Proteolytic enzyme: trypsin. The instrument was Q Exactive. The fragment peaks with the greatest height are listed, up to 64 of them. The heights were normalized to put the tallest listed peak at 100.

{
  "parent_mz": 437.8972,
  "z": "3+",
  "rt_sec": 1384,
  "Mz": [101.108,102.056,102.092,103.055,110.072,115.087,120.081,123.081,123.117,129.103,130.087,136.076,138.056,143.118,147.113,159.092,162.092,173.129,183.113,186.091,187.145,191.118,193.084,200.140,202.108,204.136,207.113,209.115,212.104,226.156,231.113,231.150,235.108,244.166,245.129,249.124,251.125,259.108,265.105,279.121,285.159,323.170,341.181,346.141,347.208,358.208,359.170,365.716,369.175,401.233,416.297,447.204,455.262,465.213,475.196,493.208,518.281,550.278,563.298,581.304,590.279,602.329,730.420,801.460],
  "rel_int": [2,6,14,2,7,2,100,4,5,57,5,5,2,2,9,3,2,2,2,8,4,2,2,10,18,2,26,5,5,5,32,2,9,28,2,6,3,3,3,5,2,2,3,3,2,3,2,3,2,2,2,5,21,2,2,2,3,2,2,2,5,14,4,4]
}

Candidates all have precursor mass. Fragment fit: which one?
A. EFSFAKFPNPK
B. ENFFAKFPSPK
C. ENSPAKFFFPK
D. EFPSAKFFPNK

A, peptide EFSFAKFPNPK. Tally of matched b and y ions: 10 for A, 2 for B, 2 for C and 3 for D.

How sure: 99%
Assignments:
101.108 → imm K
102.056 → a1
120.081 → imm F
129.103 → y1-H2O
130.087 → y1-NH3
147.113 → y1
200.140 → AK internal
207.113 → FS-CO internal
212.104 → PN internal
226.156 → y2-H2O
235.108 → FS internal
244.166 → y2
245.129 → FP internal
249.124 → a2
259.108 → b2-H2O
341.181 → y3-NH3
346.141 → b3-H2O
347.208 → FAK internal
358.208 → y3
359.170 → FPN internal
365.716 → y6^2
401.233 → y7^2
455.262 → y4
493.208 → b4-H2O
518.281 → y9^2
602.329 → y5
730.420 → y6
801.460 → y7